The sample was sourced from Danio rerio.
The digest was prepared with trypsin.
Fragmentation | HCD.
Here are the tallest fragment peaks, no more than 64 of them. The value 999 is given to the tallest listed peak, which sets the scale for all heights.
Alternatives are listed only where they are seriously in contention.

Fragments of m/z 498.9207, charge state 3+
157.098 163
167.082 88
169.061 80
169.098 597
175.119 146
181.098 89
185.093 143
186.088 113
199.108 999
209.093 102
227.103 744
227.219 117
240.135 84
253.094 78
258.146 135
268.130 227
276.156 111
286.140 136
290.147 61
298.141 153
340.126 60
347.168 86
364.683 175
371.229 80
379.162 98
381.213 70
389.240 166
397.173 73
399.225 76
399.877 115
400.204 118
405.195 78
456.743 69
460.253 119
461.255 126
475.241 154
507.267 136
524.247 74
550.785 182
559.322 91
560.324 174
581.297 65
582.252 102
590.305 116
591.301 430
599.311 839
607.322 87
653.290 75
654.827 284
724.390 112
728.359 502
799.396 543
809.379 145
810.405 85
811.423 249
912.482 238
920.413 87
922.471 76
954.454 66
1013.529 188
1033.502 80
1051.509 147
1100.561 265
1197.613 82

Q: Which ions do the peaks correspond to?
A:
mz,ion
199.11,int PE-CO
599.31,y11++
227.10,int PE
169.10,b2
799.40,y7
728.36,y6
591.30,y5
654.83,y12-H2O++
1100.56,y10
912.48,y8
268.13,int PST-H2O
1013.53,y9
550.79,y10++
364.68,y6++
389.24,y3
157.10,int PS-CO
475.24,y13+++
298.14,b3
185.09,int PS
286.14,int PST
507.27,y9++
258.15,y2-H2O
400.20,y7++
590.31,y11-H2O++
399.88,y11+++
276.16,y2
209.09,int PE-H2O
167.08,int PS-H2O
607.32,int PSTLAH
1197.61,y11
371.23,y3-H2O
399.23,int PSTL
456.74,y8++
340.13,int HSD

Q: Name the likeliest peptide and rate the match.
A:
  APEPSTLAHSDLEK (confidence 99%)